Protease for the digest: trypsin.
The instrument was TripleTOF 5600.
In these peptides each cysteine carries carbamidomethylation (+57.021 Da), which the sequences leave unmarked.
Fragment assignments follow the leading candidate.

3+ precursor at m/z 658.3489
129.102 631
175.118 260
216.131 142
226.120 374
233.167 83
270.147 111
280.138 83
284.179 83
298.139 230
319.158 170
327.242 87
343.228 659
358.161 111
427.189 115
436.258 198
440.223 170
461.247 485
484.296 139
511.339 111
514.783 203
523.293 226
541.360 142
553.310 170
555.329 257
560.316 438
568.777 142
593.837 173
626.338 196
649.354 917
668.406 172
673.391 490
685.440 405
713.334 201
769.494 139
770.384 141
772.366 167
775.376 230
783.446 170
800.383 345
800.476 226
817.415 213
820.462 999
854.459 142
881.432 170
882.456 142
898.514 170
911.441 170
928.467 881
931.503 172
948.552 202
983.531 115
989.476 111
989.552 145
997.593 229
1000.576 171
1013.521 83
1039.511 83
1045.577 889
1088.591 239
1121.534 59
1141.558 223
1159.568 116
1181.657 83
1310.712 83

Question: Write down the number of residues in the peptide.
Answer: It has 18 residues.

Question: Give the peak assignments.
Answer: y1 = 175.118, y5 = 461.247, y6 = 560.316, y7 = 673.391, y8 = 820.462, y10 = 1045.577, y10++ = 523.293, b4 = 440.223, b5 = 553.310, b6 = 713.334, b7 = 800.383, b8 = 928.467, y9-NH3 = 931.503, y10-NH3++ = 514.783, b8-NH3 = 911.441, b10-NH3++ = 568.777

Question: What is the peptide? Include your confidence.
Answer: RPGELCSKPQFIVGGATR (confidence 0.99)

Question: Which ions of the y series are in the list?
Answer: y1, y5, y6, y7, y8 and y10.

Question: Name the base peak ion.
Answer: The peak at m/z 820.462 comes from y8, that is, the last 8 residues (FIVGGATR), charge 1+.

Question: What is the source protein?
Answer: calpain-2 (A0A8C1WN07), residues 99 to 116; number of other genes with the same peptide: 26.

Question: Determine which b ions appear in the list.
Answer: b4, b5, b6, b7 and b8.